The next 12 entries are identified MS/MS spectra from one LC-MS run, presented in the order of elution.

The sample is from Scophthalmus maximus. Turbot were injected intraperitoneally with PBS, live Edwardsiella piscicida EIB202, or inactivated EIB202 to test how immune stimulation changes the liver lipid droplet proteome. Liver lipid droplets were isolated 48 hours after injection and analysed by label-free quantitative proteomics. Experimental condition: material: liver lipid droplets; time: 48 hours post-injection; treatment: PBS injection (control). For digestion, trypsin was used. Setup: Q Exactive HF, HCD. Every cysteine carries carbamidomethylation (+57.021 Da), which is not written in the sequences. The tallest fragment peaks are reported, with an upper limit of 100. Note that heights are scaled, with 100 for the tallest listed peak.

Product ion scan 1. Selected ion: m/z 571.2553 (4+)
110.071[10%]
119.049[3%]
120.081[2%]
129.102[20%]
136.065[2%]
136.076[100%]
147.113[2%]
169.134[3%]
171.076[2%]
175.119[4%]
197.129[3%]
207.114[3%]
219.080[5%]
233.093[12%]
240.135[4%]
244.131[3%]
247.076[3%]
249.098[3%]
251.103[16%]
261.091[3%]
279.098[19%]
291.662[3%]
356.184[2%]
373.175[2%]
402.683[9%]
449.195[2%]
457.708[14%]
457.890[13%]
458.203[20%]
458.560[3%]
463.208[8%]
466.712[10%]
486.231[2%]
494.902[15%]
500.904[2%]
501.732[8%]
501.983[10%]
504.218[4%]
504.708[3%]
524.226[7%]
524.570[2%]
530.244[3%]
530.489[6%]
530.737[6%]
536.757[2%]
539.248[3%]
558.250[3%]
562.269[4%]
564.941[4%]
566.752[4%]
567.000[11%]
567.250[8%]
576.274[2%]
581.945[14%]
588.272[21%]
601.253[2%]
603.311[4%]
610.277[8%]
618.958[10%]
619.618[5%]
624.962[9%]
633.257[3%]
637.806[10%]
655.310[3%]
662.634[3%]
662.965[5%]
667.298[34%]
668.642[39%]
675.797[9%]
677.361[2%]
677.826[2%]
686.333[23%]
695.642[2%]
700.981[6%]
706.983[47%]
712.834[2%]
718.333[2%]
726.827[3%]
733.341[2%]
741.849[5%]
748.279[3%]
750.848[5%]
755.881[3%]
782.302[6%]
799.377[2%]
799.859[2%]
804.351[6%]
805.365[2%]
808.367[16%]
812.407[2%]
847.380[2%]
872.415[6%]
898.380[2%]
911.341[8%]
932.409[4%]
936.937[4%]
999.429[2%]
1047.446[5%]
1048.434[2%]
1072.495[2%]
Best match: YDMEKDEPVKDQHGFCQR
Probability correct: 99%
Calculated mass: 2280.9892 Da
Share of listed intensity explained: 74%
Order not fixed by the main ion series: K5-D6, C16-Q17
What each peak is:
110.071: imm(H)
120.081: imm(F)
136.076: imm(Y)
169.134: internal PV-CO
175.119: y1
197.129: internal PV
219.080: internal DM-CO
244.131: internal KD
247.076: internal DM
251.103: a2
261.091: internal ME
279.098: b2
373.175: internal EKD
402.683: y6++
457.890: y11+++
458.203: y7-NH3++
463.208: y3
466.712: y7++
500.904: y12+++
501.732: y16++++
501.983: y16++++ isotope
504.708: b8++
524.226: y8++
530.489: y17++++
530.737: y17++++ isotope
558.250: b14+++
566.752: parent-H2O++++
567.000: parent-NH3++++
567.250: parent-NH3++++ isotope
581.945: y14+++
588.272: y9++
610.277: y4
624.962: y15+++
637.806: y10++
667.298: y5
668.642: y16+++
675.797: b11++
677.826: y11-NH3++
686.333: y11++
706.983: y17+++
741.849: y12-H2O++
750.848: y12++
782.302: b6
799.859: y13-NH3++
804.351: y6
872.415: y14++
911.341: b7
932.409: y7
936.937: y15++
1047.446: y8

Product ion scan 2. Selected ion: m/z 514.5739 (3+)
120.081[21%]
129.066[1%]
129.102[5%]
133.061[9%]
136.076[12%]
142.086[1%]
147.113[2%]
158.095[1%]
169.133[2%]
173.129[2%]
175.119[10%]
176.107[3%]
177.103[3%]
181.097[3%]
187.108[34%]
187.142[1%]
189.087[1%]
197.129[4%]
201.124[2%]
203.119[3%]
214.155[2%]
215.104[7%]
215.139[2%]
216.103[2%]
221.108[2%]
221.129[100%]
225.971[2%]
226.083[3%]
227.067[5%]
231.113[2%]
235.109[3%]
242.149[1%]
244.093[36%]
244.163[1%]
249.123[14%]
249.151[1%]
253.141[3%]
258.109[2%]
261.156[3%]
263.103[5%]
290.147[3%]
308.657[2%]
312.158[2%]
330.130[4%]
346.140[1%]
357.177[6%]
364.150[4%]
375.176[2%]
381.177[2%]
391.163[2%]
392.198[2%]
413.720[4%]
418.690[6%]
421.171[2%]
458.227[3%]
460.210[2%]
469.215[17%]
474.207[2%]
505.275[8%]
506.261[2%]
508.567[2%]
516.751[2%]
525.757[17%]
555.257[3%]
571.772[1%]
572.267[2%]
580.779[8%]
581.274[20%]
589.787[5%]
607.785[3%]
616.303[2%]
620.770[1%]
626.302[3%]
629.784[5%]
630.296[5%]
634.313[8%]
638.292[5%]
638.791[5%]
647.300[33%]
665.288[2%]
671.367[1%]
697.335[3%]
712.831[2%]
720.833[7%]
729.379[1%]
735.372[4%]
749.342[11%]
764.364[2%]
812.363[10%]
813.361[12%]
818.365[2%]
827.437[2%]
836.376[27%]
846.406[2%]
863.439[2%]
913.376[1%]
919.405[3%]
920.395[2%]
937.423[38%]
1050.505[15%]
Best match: TFDQLTSDESKDR
Probability correct: 99%
Calculated mass: 1540.7005 Da
Share of listed intensity explained: 70%
Order not fixed by the main ion series: S10-K11
What each peak is:
120.081: imm(F)
158.095: y1-NH3
175.119: y1
189.087: internal TS
197.129: internal LT-H2O
214.155: internal QL-CO
215.139: internal LT
221.129: a2
231.113: b2-H2O
235.109: internal FD-CO
242.149: internal QL
244.093: internal DQ
249.123: b2
253.141: y4++
263.103: internal FD
290.147: y2
308.657: y5-H2O++
346.140: b3-H2O
357.177: internal DQL
364.150: b3
375.176: y6++
391.163: internal FDQ
418.690: y7++
458.227: internal DQLT
460.210: y8-H2O++
469.215: y8++
505.275: y4
508.567: parent-H2O+++
516.751: y9-H2O++
525.757: y9++
580.779: y10-H2O++
581.274: y10-NH3++
589.787: y10++
616.303: y5-H2O
634.313: y5
638.292: y11-H2O++
638.791: y11-NH3++
647.300: y11++
720.833: y12++
749.342: y6
818.365: y7-H2O
836.376: y7
919.405: y8-H2O
920.395: y8-NH3
937.423: y8
1050.505: y9

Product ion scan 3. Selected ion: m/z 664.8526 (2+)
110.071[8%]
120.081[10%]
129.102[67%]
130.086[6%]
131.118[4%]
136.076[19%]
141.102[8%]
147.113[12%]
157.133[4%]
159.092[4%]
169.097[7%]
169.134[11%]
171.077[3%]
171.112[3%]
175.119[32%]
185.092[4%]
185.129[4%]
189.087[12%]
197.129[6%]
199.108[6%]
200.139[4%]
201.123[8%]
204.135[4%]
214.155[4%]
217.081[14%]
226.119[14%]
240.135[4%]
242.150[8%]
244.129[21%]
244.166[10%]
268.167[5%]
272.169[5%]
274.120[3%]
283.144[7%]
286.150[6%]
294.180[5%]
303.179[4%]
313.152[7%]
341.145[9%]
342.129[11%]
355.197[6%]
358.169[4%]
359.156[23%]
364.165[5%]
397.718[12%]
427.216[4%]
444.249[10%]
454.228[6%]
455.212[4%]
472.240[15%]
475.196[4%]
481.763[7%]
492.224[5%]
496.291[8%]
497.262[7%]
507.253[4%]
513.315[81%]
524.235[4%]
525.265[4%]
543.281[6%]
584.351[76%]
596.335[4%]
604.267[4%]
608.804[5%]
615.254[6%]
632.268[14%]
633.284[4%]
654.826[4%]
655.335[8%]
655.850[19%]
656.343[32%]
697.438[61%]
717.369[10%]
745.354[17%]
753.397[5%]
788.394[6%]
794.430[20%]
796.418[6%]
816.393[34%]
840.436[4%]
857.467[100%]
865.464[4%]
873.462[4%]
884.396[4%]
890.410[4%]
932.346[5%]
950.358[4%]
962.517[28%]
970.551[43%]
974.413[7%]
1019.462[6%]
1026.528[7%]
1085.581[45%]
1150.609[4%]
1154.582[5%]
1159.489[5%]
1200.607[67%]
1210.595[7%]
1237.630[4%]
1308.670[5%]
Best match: KDDLCLAPIQR
Probability correct: 99%
Calculated mass: 1327.6918 Da
Share of listed intensity explained: 63%
Order not fixed by the main ion series: P8-I9
What each peak is:
141.102: internal AP-CO
157.133: internal LA-CO
169.097: internal AP
175.119: y1
185.129: internal LA
214.155: internal IQ-CO
226.119: b2-H2O
242.150: internal IQ
244.129: b2
274.120: internal LC
286.150: y2-NH3
303.179: y2
341.145: b3-H2O
342.129: b3-NH3
359.156: b3
444.249: a4
454.228: b4-H2O
455.212: b4-NH3
472.240: b4
496.291: y4-NH3
513.315: y4
584.351: y5
632.268: b5
655.850: parent-H2O++
656.343: parent-NH3++
697.438: y6
745.354: b6
788.394: a7
816.393: b7
840.436: y7-NH3
857.467: y7
970.551: y8
1026.528: b9
1085.581: y9
1154.582: b10
1200.607: y10

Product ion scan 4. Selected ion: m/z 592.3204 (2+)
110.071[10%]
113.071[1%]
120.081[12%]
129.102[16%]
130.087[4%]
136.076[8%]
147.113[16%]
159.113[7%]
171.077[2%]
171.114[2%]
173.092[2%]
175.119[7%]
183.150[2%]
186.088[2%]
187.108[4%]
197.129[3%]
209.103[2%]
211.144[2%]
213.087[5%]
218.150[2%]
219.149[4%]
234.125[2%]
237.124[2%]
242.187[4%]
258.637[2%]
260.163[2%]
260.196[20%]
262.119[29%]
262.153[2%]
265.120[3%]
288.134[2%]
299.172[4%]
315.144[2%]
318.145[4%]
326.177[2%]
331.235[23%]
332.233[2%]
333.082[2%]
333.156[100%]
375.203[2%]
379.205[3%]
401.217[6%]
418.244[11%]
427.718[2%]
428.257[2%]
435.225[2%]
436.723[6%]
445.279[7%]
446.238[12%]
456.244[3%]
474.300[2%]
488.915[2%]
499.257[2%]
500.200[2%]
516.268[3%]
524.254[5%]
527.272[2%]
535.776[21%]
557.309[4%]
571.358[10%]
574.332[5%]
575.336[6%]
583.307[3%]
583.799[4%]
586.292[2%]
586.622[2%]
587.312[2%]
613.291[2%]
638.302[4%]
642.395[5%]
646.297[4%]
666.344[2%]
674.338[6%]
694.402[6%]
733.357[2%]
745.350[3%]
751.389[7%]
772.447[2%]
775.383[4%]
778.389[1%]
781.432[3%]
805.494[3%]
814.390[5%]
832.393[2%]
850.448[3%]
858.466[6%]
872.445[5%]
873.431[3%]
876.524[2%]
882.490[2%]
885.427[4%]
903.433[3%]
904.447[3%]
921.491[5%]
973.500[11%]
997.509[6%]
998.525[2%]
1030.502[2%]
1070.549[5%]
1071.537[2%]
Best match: IPDSEAPVSLR
Probability correct: 90%
Calculated mass: 1182.6245 Da
Share of listed intensity explained: 14%
Order not fixed by the main ion series: S4-E5, V8-L10
What each peak is:
175.119: y1
183.150: a2
211.144: b2
326.177: b3
474.300: y4
527.272: y10-NH3++
535.776: y10++
571.358: y5
583.307: parent-H2O++
583.799: parent-NH3++
613.291: b6
642.395: y6
858.466: y8
973.500: y9
1070.549: y10

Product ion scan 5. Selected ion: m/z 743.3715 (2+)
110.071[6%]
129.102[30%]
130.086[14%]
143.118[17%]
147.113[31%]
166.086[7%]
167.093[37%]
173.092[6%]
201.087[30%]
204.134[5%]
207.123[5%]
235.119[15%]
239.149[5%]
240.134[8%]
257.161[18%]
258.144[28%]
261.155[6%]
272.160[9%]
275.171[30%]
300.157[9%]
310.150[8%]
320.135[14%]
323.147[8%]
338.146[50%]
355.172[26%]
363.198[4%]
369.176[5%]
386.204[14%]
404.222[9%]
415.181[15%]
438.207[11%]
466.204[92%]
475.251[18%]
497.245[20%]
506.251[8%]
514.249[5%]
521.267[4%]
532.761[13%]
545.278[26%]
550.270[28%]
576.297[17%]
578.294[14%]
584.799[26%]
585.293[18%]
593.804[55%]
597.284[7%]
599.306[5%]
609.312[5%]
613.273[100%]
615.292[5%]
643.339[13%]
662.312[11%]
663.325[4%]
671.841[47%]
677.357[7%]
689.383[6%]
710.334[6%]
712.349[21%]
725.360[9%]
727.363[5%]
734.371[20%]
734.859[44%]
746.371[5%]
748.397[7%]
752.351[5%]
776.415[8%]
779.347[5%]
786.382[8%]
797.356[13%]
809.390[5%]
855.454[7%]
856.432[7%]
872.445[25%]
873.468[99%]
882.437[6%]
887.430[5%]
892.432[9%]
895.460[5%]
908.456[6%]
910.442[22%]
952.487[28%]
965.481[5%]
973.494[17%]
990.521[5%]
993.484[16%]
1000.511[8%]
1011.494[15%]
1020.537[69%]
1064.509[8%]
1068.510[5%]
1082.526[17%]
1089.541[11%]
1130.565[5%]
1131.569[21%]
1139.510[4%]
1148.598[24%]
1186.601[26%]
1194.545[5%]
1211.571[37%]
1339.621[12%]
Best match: AEVPHGFAVGPYGGK
Probability correct: 90%
Calculated mass: 1484.7412 Da
Share of listed intensity explained: 26%
Order not fixed by the main ion series: A1-E2, P11-Y12
What each peak is:
110.071: imm(H)
129.102: y1-H2O
130.086: y1-NH3
147.113: y1
173.092: a2
201.087: b2
204.134: y2
261.155: y3
272.160: a3
300.157: b3
521.267: y5
545.278: y11++
578.294: y6
585.293: y12-NH3++
593.804: y12++
609.312: internal PHGFAV
643.339: y13++
677.357: y7
734.371: parent-H2O++
734.859: parent-NH3++
748.397: y8
809.390: b8
895.460: y9
908.456: b9
952.487: y10
965.481: b10
1089.541: y11
1186.601: y12
1339.621: b14

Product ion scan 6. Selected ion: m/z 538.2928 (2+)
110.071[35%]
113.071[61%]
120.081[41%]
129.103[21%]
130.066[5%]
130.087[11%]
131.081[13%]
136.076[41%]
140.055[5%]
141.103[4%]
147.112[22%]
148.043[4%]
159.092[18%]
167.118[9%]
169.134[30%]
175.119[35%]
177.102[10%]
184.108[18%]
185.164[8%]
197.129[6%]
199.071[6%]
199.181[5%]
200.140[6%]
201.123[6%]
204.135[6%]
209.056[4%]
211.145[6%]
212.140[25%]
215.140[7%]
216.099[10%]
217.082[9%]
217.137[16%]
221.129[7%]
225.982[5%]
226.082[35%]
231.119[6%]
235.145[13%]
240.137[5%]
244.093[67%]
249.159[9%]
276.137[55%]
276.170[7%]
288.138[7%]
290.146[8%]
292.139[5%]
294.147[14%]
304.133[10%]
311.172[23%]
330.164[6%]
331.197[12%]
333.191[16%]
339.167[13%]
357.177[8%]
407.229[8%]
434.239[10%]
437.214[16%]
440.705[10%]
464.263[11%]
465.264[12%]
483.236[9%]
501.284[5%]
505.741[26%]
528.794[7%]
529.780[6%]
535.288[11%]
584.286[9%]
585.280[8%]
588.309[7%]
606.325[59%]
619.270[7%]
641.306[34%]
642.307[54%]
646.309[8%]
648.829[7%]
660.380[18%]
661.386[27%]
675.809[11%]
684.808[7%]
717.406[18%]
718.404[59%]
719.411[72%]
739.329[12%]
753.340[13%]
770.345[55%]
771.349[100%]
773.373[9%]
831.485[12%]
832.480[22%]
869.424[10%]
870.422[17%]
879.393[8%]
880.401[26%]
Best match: ENIIATTWK
Probability correct: 99%
Calculated mass: 1074.5710 Da
Share of listed intensity explained: 24%
Order not fixed by the main ion series: E1-N2
What each peak is:
129.103: y1-H2O
130.087: y1-NH3
147.112: y1
159.092: imm(W)
216.099: a2
226.082: b2-H2O
244.093: b2
333.191: y2
339.167: b3-H2O
357.177: b3
434.239: y3
465.264: y8-NH3++
529.780: parent-NH3++
535.288: y4
588.309: y5-H2O
606.325: y5
719.411: y6

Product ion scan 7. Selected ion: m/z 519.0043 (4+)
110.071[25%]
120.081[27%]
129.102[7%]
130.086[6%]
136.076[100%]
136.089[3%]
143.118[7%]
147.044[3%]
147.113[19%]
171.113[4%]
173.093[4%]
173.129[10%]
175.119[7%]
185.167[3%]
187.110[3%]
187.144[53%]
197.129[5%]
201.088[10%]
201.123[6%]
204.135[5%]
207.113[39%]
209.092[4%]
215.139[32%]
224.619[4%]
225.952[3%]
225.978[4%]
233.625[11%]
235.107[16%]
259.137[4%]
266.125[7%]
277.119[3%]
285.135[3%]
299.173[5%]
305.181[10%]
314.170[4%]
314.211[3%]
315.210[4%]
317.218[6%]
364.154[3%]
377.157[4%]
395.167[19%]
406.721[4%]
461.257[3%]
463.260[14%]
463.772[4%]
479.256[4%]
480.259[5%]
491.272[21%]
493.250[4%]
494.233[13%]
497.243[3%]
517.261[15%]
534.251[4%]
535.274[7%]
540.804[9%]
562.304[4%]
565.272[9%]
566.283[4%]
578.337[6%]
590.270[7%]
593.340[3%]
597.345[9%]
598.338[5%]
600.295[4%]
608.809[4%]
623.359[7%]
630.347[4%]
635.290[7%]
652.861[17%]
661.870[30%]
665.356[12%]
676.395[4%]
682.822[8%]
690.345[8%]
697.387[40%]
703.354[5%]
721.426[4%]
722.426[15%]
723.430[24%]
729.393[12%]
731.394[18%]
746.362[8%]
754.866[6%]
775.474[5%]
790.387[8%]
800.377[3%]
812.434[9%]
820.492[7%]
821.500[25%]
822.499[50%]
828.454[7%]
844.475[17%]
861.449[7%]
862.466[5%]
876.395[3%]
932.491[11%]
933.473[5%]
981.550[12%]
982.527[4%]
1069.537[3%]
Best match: HQEVAEYFHAGLENMGLK
Probability correct: 99%
Calculated mass: 2071.9786 Da
Share of listed intensity explained: 31%
Order not fixed by the main ion series: H1-Q2, L12-E13, N14-M15, G16-L17
What each peak is:
110.071: imm(H)
120.081: imm(F)
129.102: y1-H2O
130.086: y1-NH3
136.076: imm(Y)
147.113: y1
266.125: b2
317.218: y3
377.157: b3-H2O
395.167: b3
494.233: b4
535.274: y10++
562.304: y5
565.272: b5
600.295: y11-NH3++
608.809: y11++
635.290: b11++
682.822: b12-H2O++
690.345: y12++
746.362: y13-NH3++
754.866: y13++
790.387: y14++
861.449: y8
932.491: y9
1069.537: y10

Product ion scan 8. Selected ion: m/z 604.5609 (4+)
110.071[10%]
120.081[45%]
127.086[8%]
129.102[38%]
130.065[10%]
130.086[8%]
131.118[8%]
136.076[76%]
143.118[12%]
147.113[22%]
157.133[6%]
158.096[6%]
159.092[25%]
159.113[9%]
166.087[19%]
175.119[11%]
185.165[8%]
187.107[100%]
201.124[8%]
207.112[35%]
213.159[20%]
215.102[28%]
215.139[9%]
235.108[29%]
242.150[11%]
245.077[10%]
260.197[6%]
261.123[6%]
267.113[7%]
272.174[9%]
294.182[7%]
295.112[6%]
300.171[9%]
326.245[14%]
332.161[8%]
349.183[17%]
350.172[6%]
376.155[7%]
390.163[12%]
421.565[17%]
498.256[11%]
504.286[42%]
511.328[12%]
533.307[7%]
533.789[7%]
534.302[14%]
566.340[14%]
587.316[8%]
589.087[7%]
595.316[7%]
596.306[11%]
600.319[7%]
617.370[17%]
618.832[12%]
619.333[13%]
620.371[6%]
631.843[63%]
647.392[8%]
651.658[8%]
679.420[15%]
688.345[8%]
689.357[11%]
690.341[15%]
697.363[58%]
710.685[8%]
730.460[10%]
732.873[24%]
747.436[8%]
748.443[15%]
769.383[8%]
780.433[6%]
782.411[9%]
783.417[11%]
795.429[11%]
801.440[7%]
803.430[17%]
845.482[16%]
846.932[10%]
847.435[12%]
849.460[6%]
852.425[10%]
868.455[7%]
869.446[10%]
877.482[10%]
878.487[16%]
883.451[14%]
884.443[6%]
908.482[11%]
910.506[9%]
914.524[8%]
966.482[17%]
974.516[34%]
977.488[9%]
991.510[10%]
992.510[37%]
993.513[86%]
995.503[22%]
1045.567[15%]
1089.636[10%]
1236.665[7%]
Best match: VSYIPYEVSDPVECLHVRPR
Probability correct: 99%
Calculated mass: 2414.2053 Da
Share of listed intensity explained: 25%
Order not fixed by the main ion series: V1-S2, P5-Y6, P11-V12, E13-R18
What each peak is:
110.071: imm(H)
136.076: imm(Y)
159.113: a2
175.119: y1
187.107: b2
272.174: y2
332.161: b3-H2O
350.172: b3
421.565: y10+++
533.789: y8++
631.843: y10++
651.658: y16+++
689.357: y11++
732.873: y12++
782.411: y13++
846.932: y14++
847.435: y14++ isotope
852.425: b7
Probable co-eluting peptide: YAEDLLPM[+15.9949]LK, charge 2, m/z 604.81; its peaks: y1 147.113, b2 235.108, y2 260.197, y4 504.286, y5 617.370, y6 730.460, y7 845.482, y9 1045.567

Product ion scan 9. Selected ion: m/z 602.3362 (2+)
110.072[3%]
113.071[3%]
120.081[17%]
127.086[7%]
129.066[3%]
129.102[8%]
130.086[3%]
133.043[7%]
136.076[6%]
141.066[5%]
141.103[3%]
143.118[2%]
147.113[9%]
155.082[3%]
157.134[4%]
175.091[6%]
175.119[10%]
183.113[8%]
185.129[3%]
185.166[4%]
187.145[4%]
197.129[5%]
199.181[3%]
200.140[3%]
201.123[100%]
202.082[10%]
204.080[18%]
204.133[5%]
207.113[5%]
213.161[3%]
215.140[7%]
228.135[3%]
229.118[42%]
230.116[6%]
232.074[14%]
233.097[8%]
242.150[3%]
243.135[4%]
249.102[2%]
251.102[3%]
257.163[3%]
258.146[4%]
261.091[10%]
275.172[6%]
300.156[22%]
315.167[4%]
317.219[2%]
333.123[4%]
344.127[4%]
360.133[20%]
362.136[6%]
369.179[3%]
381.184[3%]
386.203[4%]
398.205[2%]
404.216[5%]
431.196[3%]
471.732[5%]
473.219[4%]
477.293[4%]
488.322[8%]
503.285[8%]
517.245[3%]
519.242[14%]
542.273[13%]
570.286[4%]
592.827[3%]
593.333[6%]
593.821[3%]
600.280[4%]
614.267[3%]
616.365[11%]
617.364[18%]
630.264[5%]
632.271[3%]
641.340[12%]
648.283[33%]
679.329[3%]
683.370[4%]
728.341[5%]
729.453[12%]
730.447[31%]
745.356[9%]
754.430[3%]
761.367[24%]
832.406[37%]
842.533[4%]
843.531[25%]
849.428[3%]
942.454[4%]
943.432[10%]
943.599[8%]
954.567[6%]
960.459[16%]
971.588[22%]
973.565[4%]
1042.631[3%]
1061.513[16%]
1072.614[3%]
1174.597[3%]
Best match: METLILGELGK
Probability correct: 90%
Calculated mass: 1202.6581 Da
Share of listed intensity explained: 13%
Order not fixed by the main ion series: G7-E8
What each peak is:
129.102: y1-H2O
130.086: y1-NH3
147.113: y1
204.133: y2
233.097: a2
261.091: b2
317.219: y3
344.127: b3-H2O
362.136: b3
503.285: y5
570.286: b5-H2O
593.333: parent-H2O++
593.821: parent-NH3++
616.365: y6
683.370: b6-H2O
729.453: y7
842.533: y8
943.599: y9
1072.614: y10
Probable co-eluting peptide: DLAMSNLTQAIEDEQK, charge 3, m/z 602.62; its peaks: b2 229.118, y2 275.172, b3 300.156, y3 404.216, b4 431.196, y4 519.242, b6 632.271, y5 648.283, b7 745.356, y6 761.367, y7 832.406, y8 960.459, y9 1061.513, y10 1174.597

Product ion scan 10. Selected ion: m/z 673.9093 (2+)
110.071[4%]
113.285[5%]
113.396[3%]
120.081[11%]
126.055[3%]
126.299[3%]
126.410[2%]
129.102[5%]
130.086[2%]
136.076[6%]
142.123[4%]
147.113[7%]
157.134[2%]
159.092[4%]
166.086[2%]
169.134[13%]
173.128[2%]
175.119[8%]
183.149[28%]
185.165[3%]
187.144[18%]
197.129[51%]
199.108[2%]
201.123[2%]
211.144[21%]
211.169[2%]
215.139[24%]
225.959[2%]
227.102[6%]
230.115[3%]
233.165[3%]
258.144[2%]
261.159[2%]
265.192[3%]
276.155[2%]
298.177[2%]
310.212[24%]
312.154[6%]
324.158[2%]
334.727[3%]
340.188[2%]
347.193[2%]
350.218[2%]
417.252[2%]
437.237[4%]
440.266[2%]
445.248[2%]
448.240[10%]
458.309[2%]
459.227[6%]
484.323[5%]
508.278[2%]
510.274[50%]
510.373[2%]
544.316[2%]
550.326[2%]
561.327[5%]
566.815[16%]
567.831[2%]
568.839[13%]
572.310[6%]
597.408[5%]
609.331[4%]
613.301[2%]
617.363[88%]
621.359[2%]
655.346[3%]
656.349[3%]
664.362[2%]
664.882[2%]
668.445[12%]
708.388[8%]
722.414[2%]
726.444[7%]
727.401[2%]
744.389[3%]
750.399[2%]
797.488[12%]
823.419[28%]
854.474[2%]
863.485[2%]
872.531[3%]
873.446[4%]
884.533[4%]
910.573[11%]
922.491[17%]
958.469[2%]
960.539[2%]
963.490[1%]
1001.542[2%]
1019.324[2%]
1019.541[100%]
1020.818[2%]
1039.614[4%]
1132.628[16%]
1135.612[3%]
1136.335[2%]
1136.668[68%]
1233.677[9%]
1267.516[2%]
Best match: LPPELAELPLVR
Probability correct: 99%
Calculated mass: 1345.7969 Da
Share of listed intensity explained: 36%
Order not fixed by the main ion series: L10-V11
What each peak is:
175.119: y1
183.149: a2
211.144: b2
310.212: internal PLV
340.188: internal PEL
437.237: b4
484.323: y4
508.278: internal PPELA
550.326: b5
568.839: y10++
597.408: y5
617.363: y11++
621.359: b6
726.444: y6
750.399: b7
797.488: y7
863.485: b8
910.573: y8
960.539: b9
1039.614: y9
1136.668: y10
Probable co-eluting peptide: ITLPVDFITAEK, charge 2, m/z 673.88; its peaks: y1 147.113, b2 215.139, y2 276.155, y3 347.193, y4 448.240, y5 561.327, y6 708.388, y7 823.419, y8 922.491, y9 1019.541, y10 1132.628, y11 1233.677

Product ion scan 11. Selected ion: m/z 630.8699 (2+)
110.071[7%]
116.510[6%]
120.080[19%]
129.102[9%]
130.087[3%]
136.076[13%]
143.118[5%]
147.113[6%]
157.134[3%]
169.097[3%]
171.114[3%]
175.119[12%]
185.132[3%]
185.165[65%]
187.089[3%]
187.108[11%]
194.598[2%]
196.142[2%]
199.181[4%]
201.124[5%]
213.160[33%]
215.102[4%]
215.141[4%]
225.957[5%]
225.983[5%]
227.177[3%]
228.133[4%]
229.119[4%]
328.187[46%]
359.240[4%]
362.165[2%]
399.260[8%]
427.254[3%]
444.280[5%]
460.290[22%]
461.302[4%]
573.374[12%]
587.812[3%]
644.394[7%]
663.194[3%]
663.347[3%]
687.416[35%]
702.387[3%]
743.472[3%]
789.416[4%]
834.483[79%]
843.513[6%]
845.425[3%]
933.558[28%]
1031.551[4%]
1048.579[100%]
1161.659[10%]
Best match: VLDVFNITLAR
Probability correct: 99%
Calculated mass: 1259.7238 Da
Share of listed intensity explained: 79%
Order not fixed by the main ion series: L9-A10
What each peak is:
120.080: imm(F)
175.119: y1
185.165: a2
187.108: internal DV-CO
201.124: internal LD-CO
213.160: b2
215.102: internal DV
215.141: internal IT
228.133: internal NI
229.119: internal LD
328.187: b3
359.240: y3
399.260: a4
427.254: b4
460.290: y4
573.374: y5
687.416: y6
834.483: y7
933.558: y8
1031.551: y9-NH3
1048.579: y9
1161.659: y10

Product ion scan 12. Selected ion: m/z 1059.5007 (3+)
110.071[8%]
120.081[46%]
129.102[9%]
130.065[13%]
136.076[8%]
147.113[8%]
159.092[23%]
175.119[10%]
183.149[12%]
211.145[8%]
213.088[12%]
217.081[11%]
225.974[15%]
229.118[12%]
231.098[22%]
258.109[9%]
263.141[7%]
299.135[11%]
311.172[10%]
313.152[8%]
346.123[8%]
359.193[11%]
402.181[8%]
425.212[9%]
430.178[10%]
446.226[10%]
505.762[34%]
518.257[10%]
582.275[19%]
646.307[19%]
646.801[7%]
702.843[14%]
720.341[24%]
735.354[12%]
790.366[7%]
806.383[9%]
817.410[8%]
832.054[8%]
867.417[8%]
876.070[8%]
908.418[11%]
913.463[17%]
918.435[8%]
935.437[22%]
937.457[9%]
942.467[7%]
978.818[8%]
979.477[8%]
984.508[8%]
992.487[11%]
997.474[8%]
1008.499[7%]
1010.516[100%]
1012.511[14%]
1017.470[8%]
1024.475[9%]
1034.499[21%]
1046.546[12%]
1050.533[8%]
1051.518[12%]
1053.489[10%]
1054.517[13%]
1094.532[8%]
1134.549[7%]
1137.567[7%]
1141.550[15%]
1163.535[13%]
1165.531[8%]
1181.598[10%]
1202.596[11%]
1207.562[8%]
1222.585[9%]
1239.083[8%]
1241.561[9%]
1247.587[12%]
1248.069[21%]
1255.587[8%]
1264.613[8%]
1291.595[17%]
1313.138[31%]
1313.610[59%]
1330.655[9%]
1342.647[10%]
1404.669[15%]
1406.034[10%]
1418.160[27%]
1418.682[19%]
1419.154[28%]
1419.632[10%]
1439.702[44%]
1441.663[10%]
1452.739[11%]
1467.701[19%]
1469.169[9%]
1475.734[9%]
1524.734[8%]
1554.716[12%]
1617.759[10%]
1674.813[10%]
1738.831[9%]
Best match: NPVNYFAEVEQLAFDPSNMPPGIEASPDK
Probability correct: 98%
Calculated mass: 3175.4808 Da
Share of listed intensity explained: 41%
Order not fixed by the main ion series: N1-V3, Y5-F6, P21-I23, E24-A25, P27-D28
What each peak is:
120.081: imm(F)
129.102: y1-H2O
136.076: imm(Y)
147.113: y1
299.135: internal PSN
311.172: b3
359.193: y3
425.212: b4
430.178: internal PSNM
446.226: y4
505.762: y10++
646.307: y6
720.341: y14++
735.354: b6
806.383: b7
913.463: y9
935.437: b8
992.487: y10-H2O
1010.516: y10
1017.470: b9-NH3
1034.499: b9
1053.489: parent-H2O+++
1141.550: y11
1163.535: b10
1255.587: y12
1291.595: b11
1342.647: y13
1404.669: b12
1439.702: y14
1475.734: b13
1554.716: y15